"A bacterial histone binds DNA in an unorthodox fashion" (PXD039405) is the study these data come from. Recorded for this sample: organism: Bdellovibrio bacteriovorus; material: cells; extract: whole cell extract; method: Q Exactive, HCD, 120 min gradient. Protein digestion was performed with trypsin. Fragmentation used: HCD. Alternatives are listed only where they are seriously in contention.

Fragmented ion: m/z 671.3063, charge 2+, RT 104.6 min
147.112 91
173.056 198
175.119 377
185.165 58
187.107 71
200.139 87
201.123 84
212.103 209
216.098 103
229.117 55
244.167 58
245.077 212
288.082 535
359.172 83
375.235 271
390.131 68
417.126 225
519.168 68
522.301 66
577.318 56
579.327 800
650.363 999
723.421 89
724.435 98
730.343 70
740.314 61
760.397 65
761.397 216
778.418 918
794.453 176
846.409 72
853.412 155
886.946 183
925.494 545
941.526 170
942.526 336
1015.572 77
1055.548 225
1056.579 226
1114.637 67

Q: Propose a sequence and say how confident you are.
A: {"DGDEFQAGFTVR": "99%"}

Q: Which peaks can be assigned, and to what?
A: 173.056 b2; 175.119 y1; 201.123 int TV; 245.077 int DE; 288.082 b3; 375.235 y3; 417.126 b4; 522.301 y4; 579.327 y5; 650.363 y6; 761.397 y7-NH3; 778.418 y7; 925.494 y8

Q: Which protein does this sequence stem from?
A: Alpha-2-macroglobulin (B9G79_16840, A0A1Z3NCB9, Bdellovibrio bacteriovorus), residues 1242 to 1253.

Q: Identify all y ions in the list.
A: y1, y3, y4, y5, y6, y7 and y8.